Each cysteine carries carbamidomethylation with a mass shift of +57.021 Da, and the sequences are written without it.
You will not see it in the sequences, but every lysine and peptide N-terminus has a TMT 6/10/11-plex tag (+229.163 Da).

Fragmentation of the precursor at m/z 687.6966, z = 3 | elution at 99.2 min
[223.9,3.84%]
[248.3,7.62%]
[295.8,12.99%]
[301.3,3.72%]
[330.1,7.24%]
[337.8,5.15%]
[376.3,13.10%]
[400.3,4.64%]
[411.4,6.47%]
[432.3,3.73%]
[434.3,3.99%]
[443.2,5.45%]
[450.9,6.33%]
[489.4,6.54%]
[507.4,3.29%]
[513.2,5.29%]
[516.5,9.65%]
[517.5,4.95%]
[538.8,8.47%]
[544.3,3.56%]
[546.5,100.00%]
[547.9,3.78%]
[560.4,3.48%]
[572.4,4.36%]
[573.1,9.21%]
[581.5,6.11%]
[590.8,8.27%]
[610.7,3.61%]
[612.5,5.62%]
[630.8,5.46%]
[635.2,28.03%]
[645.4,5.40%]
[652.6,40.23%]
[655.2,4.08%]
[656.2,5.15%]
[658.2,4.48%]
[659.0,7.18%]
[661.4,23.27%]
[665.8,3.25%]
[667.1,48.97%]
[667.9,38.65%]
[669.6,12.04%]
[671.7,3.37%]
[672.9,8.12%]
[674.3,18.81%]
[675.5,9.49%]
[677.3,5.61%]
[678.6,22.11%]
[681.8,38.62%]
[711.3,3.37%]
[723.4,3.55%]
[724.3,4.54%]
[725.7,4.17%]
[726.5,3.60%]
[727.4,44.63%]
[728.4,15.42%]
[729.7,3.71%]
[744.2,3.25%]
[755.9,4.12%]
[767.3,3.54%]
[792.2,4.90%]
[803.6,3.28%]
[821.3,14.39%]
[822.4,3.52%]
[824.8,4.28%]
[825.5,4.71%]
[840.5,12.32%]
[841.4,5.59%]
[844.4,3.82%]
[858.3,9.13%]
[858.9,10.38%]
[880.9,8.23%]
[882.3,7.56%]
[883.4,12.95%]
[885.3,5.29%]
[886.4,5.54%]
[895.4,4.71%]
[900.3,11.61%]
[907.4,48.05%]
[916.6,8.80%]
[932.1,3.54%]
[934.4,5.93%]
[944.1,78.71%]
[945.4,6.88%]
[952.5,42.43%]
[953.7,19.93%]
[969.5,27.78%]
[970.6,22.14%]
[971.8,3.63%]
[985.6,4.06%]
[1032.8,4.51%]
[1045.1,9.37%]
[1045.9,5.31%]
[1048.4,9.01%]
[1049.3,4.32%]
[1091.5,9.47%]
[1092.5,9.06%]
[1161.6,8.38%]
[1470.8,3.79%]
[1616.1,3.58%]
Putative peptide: AMQNFLNLPEVERDR
Assignment confidence: 99%
Mods: only the fixed ones
Chemical formula: C86[13C]4H146N25[15N]O27S
Mass error: +0.2 ppm
Intensity explained: 21%
Bond coverage: 9 of 14
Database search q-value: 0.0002
Source protein: DNA-binding protein SATB2 (Satb2, Q8VI24)
Location: 417-431
Organism: Mus musculus
Neutral mass: 2060.068 Da
Residues the ladder does not order: N4-F5, P9-R13
Interpreted peaks: b1 301.3 | b2 432.3 | y7²⁺ 450.9 | y8²⁺ 507.4 | b3 560.4 | y5 or b4 674.3 | precursor-H2O³⁺ 681.8 | b5 821.3 | b5 iso1 822.4 | y14²⁺ 880.9 | y7-NH3 883.4 | b13²⁺ 886.4 | y7 900.3 | b6 934.4 | b14²⁺ 944.1 | b7 1048.4 | b7 iso1 1049.3 | b8 1161.6

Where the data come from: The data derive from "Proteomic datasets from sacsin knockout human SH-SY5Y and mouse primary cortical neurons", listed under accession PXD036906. The sample is from Mus musculus. The protease used was trypsin. MS2 fragmentation method: CID. Fragment tolerance: 0.5 m/z.